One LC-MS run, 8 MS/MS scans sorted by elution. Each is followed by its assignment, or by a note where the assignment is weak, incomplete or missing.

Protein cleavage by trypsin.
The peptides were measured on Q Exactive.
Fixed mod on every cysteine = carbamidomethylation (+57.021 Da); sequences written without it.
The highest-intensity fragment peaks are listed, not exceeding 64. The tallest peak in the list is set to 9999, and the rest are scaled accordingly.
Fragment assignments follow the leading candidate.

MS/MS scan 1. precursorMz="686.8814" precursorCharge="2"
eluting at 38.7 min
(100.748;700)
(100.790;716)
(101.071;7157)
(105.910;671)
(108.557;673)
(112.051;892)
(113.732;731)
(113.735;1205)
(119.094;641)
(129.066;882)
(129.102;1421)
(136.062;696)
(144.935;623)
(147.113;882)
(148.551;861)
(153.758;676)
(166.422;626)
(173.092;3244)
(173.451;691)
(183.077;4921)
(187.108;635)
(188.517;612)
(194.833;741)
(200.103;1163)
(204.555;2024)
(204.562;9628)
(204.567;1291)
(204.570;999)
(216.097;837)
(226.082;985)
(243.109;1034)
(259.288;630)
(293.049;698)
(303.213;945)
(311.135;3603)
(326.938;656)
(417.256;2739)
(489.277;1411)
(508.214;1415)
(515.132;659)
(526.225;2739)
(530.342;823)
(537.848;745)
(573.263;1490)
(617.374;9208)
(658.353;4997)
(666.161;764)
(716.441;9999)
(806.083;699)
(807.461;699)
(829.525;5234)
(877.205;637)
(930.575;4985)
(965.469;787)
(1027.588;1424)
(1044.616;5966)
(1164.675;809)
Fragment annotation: 716.44 = y(6); 617.37 = y(5); 101.07 = imm(Q); 1044.62 = y(9); 829.53 = y(7); 930.58 = y(8); 183.08 = b(2)-H2O; 311.14 = b(3)-H2O; 173.09 = a(2); 417.26 = y(3); 526.23 = b(5)-H2O; 1027.59 = y(9)-NH3; 129.10 = y(1)-H2O; 200.10 = int AQ; 243.11 = int QN; 303.21 = y(2); 147.11 = y(1); 216.10 = int NT; 530.34 = y(4); 187.11 = int VS
Peptide call: EAQNTLVSINRK [99%]
Error: +0.9 ppm
Order not shown by the fragments: E1-Q3

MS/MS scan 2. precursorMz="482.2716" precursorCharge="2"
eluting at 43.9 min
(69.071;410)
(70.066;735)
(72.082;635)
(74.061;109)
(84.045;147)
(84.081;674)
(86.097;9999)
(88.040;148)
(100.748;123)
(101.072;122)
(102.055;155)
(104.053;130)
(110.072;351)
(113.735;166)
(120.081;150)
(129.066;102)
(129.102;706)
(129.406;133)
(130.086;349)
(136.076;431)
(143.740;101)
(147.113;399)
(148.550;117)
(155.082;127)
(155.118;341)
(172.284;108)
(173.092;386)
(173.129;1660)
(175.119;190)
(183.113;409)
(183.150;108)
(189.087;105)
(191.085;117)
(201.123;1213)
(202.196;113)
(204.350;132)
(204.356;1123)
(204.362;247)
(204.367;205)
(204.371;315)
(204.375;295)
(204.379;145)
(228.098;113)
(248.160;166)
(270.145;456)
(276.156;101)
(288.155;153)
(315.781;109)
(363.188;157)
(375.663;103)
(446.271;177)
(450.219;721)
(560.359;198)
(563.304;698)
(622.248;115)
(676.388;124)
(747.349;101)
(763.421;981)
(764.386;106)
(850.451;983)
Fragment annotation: 86.10 = imm(L/I); 173.13 = a(2); 201.12 = b(2); 850.45 = y(8); 763.42 = y(7); 450.22 = y(4); 129.10 = y(1)-H2O; 563.30 = y(5); 84.08 = imm(K-NH3); 270.15 = b(3)-H2O; 183.11 = b(2)-H2O; 147.11 = y(1); 130.09 = y(1)-NH3; 363.19 = y(3); 102.06 = imm(E); 288.16 = b(3); 84.05 = imm(E-H2O); 676.39 = y(6); 276.16 = y(2)
Peptide call: ISSILSSEK [99%]
Error: +0.2 ppm
Order not shown by the fragments: none

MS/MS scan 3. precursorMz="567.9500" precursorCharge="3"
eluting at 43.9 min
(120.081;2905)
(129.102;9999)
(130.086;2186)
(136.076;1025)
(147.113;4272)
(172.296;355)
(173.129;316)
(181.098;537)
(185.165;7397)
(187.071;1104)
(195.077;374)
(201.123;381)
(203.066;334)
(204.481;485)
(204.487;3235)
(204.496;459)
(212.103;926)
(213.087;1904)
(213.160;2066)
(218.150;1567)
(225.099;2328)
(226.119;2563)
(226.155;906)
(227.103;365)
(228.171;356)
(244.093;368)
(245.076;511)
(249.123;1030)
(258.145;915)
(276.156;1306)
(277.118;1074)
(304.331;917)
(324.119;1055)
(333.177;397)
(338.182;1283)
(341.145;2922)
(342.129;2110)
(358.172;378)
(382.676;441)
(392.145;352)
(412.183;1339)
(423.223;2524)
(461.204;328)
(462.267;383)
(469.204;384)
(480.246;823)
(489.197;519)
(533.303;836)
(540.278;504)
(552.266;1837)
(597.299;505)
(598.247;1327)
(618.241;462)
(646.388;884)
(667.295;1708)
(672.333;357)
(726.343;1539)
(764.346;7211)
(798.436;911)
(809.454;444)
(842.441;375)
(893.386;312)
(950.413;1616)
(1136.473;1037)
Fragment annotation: 129.10 = y(1)-H2O; 185.17 = a(2); 764.35 = y(6); 147.11 = y(1); 341.15 = int PQD; 120.08 = imm(F); 226.12 = int PQ; 423.22 = y(3); 130.09 = y(1)-NH3; 342.13 = int EPD; 213.16 = b(2); 213.09 = int PD; 552.27 = y(4); 667.30 = y(5); 950.41 = y(8); 412.18 = int PQDA; 598.25 = int PQDAGE; 276.16 = y(2); 187.07 = int DA; 277.12 = int EF; 324.12 = int EPD-H2O; 1136.47 = y(10); 249.12 = int EF-CO; 258.15 = y(2)-H2O; 226.16 = int KP; 489.20 = int PDEF; 245.08 = int DE; 618.24 = int PDEFE; 809.45 = b(8); 382.68 = y(6)²⁺; 469.20 = int PQDAG; 244.09 = int QD; 227.10 = int EP; 228.17 = int VK; 392.15 = int DEF; 893.39 = y(7)
Peptide call: IVKPQDAGEPDEFEK [99%]
Error: +1.4 ppm
Order not shown by the fragments: I1-V2, K3-Q5, D6-A7

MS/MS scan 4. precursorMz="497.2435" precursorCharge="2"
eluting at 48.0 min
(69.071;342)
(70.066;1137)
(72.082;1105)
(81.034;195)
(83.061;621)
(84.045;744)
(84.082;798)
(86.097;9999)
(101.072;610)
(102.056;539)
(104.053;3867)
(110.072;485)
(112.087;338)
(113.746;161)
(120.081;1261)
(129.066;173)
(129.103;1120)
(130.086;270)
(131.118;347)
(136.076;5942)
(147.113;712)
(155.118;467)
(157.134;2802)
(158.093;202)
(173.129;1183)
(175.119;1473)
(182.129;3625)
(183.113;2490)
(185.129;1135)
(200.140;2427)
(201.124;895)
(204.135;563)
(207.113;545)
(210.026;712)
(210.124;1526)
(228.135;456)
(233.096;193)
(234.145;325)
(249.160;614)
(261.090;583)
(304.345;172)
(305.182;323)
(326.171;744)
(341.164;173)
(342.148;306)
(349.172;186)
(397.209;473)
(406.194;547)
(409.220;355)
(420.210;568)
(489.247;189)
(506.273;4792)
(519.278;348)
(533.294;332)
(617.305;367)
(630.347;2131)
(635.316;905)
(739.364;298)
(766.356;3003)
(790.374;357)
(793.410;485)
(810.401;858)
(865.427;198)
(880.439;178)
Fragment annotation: 506.27 = y(4); 104.05 = imm(M); 766.36 = y(6); 200.14 = a(2); 210.12 = b(2)-H2O; 175.12 = y(1); 120.08 = imm(F); 70.07 = imm(P); 72.08 = imm(V); 635.32 = y(5); 84.05 = imm(E-H2O); 101.07 = a(1); 102.06 = imm(E); 228.14 = b(2); 617.31 = y(5)-H2O; 409.22 = y(3); 112.09 = imm(R-NH3); 342.15 = b(3)-NH3; 158.09 = y(1)-NH3; 865.43 = y(7); 489.25 = y(4)-NH3; 341.16 = b(3)-H2O
Peptide call: QVMEPSFR [99%]
Error: -2.5 ppm
Order not shown by the fragments: S6-F7

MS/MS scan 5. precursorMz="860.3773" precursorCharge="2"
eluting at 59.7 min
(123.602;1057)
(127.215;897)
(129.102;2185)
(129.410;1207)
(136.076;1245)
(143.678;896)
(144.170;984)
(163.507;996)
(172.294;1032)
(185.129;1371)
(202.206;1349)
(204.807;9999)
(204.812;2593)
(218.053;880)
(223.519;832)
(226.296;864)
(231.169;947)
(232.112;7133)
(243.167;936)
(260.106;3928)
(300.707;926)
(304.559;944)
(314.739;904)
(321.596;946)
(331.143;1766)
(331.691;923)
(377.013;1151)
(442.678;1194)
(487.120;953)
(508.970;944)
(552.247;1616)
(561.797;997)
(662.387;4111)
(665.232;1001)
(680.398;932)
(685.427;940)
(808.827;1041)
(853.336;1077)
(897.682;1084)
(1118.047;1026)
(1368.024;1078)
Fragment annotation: 232.11 = a(2); 260.11 = b(2); 129.10 = y(1)-H2O; 331.14 = b(3); 552.25 = y(5); 136.08 = imm(Y)
Peptide call: CVAYNEFGNISCTGK [60%]

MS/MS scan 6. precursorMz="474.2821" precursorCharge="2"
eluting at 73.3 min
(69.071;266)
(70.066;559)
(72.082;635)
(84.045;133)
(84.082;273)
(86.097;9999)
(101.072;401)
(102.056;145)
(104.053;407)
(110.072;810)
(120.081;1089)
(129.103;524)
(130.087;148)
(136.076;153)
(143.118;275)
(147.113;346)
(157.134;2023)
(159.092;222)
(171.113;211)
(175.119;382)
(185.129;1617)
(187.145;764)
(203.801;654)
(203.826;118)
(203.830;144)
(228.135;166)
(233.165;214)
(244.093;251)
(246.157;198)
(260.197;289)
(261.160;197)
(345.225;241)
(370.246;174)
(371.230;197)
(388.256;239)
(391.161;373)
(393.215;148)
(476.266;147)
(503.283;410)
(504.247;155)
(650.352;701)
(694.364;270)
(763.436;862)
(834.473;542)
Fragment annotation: 86.10 = imm(L/I); 157.13 = a(2); 185.13 = b(2); 120.08 = imm(F); 763.44 = y(6); 650.35 = y(5); 834.47 = y(7); 129.10 = y(1)-H2O; 503.28 = y(4); 101.07 = imm(Q); 391.16 = int FDQ; 147.11 = y(1); 260.20 = y(2); 84.08 = imm(K-NH3); 244.09 = int DQ; 388.26 = y(3); 233.17 = int LF-CO; 371.23 = y(3)-NH3; 261.16 = int LF; 370.25 = y(3)-H2O; 504.25 = int LFDQ; 130.09 = y(1)-NH3; 84.05 = imm(Q-NH3)
Peptide call: IALFDQLK [99%]
Error: +0.9 ppm
Order not shown by the fragments: none

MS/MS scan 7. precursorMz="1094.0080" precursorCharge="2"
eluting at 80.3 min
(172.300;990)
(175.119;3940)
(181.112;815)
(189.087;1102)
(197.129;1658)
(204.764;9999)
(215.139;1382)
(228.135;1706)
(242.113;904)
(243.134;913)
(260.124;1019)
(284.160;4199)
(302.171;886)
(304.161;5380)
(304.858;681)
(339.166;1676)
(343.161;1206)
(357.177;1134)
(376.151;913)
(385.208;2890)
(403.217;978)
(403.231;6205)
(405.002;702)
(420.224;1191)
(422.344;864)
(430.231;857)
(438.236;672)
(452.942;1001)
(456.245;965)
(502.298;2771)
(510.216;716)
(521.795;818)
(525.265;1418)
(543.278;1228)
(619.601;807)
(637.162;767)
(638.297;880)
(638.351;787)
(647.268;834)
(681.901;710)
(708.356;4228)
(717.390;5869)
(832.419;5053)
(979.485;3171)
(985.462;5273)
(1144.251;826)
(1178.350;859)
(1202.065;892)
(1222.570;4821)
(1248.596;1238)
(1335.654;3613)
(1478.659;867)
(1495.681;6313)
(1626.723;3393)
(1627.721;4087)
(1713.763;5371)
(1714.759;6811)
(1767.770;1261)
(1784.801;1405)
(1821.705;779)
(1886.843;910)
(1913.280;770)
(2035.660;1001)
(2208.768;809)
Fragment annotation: 1714.76 = y(14) 13C; 1495.68 = y(12); 403.23 = y(3); 717.39 = y(6); 304.16 = y(2); 1713.76 = y(14); 832.42 = y(7); 1222.57 = y(10); 284.16 = b(3)-H2O; 1627.72 = y(13) 13C; 175.12 = y(1); 1335.65 = y(11); 1626.72 = y(13); 979.49 = y(8); 385.21 = b(4)-H2O; 502.30 = y(4); 228.14 = int QV; 339.17 = int LEN-H2O; 197.13 = int TL-H2O; 215.14 = int TL; 1767.77 = b(16)-NH3; 543.28 = b(6)-H2O; 357.18 = int LEN; 189.09 = b(2); 260.12 = int TAS; 403.22 = b(4); 456.25 = b(5)-H2O; 243.13 = int LE; 242.11 = int TAS-H2O; 302.17 = b(3); 1478.66 = y(12)-NH3
Peptide call: STLTASMCLENFDSQVVER [99%]
Error: +1.4 ppm
Order not shown by the fragments: S1-T2, E10-N11, S14-Q15

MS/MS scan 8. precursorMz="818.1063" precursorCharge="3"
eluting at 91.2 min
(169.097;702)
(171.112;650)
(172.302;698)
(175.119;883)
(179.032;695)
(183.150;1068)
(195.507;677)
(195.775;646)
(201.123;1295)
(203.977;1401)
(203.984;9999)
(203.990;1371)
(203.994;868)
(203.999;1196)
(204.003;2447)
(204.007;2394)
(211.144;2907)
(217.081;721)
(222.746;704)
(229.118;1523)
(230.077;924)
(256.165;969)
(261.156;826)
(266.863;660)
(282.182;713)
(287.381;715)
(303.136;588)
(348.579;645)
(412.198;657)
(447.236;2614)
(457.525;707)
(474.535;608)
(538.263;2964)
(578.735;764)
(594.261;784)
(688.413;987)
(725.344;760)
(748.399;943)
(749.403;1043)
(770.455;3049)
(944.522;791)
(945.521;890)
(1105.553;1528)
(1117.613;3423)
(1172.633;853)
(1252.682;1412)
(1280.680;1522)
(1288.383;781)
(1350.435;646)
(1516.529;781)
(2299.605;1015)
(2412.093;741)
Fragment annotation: 1117.61 = b(11); 770.46 = y(6); 447.24 = y(3); 1280.68 = b(12); 1252.68 = a(12); 688.41 = b(6); 256.17 = b(3); 945.52 = y(8) 13C; 1172.63 = y(10); 261.16 = y(2); 944.52 = y(8)
Peptide call: AALYLRPAGFGYVESSPLLWNK [90%]
Error: +0.8 ppm
Order not shown by the fragments: A1-L3, Y4-R6, P7-G11, V13-E14, P17-L19, N21-K22